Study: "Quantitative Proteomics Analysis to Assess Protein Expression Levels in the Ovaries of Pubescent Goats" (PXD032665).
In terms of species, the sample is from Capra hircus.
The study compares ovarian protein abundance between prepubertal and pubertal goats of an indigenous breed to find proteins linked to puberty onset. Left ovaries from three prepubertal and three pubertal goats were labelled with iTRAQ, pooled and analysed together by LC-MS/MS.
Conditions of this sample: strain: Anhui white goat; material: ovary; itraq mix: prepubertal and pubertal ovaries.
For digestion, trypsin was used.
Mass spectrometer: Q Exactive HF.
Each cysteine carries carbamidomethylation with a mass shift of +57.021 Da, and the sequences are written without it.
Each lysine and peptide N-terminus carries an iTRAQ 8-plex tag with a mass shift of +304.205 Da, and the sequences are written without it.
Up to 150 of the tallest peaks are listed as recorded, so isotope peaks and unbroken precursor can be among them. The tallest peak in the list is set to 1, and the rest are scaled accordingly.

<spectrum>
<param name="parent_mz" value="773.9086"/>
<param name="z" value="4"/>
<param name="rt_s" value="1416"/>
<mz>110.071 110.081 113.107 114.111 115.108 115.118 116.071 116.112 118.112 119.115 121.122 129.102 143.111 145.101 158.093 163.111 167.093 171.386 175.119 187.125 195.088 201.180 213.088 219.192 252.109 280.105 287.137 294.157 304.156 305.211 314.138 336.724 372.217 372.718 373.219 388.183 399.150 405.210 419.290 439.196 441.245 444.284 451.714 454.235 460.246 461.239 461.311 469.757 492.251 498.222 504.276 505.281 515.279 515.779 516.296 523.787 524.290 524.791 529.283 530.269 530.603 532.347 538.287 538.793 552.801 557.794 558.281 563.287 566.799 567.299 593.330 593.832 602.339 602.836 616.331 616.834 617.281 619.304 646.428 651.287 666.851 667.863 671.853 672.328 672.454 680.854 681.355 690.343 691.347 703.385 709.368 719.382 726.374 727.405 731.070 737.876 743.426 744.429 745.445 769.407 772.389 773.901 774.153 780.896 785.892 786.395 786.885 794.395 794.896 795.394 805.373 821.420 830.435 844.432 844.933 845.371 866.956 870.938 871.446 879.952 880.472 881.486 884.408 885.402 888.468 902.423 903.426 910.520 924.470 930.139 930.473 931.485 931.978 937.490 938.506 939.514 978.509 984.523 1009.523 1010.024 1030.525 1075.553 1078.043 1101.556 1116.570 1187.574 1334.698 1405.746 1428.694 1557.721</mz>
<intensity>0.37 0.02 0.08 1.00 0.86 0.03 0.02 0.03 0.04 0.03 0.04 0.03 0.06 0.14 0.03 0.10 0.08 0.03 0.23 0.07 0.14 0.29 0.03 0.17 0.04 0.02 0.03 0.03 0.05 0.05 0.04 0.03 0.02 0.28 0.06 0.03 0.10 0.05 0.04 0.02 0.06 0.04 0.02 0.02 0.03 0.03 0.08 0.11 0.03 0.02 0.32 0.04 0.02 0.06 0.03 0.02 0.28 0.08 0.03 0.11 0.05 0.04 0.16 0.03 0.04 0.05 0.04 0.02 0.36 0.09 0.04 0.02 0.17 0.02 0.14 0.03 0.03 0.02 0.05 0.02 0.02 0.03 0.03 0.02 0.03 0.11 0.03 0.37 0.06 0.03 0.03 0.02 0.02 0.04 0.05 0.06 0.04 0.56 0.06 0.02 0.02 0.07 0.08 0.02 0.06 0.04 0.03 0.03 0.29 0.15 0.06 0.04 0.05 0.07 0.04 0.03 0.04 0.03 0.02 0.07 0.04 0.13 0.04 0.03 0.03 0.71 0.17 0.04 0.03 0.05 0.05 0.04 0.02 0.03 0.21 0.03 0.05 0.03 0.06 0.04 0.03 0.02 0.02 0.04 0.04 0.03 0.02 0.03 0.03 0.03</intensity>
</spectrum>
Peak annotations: 114.111 (tag reporter); 115.108 (tag reporter); 902.423 (y8); 744.429 (b4); 110.071 (imm. H); 690.343 (y6); 566.799 (b8++); 504.276 (y4); 794.896 (b13++); 372.718 (b4++); 175.119 (y1); 938.506 (b6); 903.426 (y8 isotope); 538.287 (b7++); 795.394 (b13++ isotope); 195.088 (int(HG)); 616.331 (b9++); 881.486 (b5); 680.854 (b10++); 530.269 (b13+++); 469.757 (b6++); 399.150 (int(PDAD)); 567.299 (b8++ isotope); 461.311 (b1); 113.107 (tag reporter); 774.153 (precursor++++ isotope); 167.093 (int(HG-CO)); 773.901 (precursor++++); 879.952 (b15++); 844.432 (b14++); 805.373 (y7); 737.876 (b12++); 1009.523 (y17++); 691.347 (y6 isotope); 373.219 (b4++ isotope); 785.892 (b13-H2O++); 441.245 (b5++); 557.794 (b8-H2O++); 305.211 (intact tag); 731.070 (b16+++); 405.210 (y3); 530.603 (b13+++ isotope); 304.156 (y2); 727.405 (b4-NH3); 910.520 (a6); 884.408 (y8-H2O); 252.109 (int(GHG)); 866.956 (y14++); 121.122 (tag reporter); 558.281 (b8-NH3++); 844.933 (b14++ isotope); 786.395 (b13-H2O++ isotope); 505.281 (y4 isotope); 532.347 (b2); 118.112 (tag reporter); 1010.024 (y17++ isotope); 709.368 (b11++); 119.115 (tag reporter); 1405.746 (y10); 870.938 (b15-H2O++); 616.834 (b9++ isotope); 939.514 (b6 isotope); 287.137 (y2-NH3); 671.853 (b10-H2O++); 492.251 (b12+++); 529.283 (b7-H2O++); 538.793 (b7++ isotope); 116.112 (tag reporter); 158.093 (y1-NH3); 681.355 (b10++ isotope); 115.118 (tag reporter); 667.863 (y9++); 294.157 (int(HGV)); 388.183 (y3-NH3); 213.088 (int(PD)); 703.385 (y10++); 461.239 (b6-NH3++); 619.304 (y5); 1334.698 (y9); 871.446 (b15-H2O++ isotope); 1075.553 (b7); 563.287 (b14+++); 451.714 (y8++); 769.407 (precursor-H2O++++); 672.328 (y6-H2O); 1078.043 (y18++); 454.235 (b10+++); 498.222 (int(PDADV))
Hits:
1) RAPDHGHGVEGGNVAKPDADVTER (99%)
Precursor mass error: +1.4 ppm; Intensity explained: 76%; Cleavages seen: 22 of 23; Protein: Hemopexin (HPX, A0A452DRK5); Specificity: one end was not made by the enzyme; Order taken from the database: P3-D4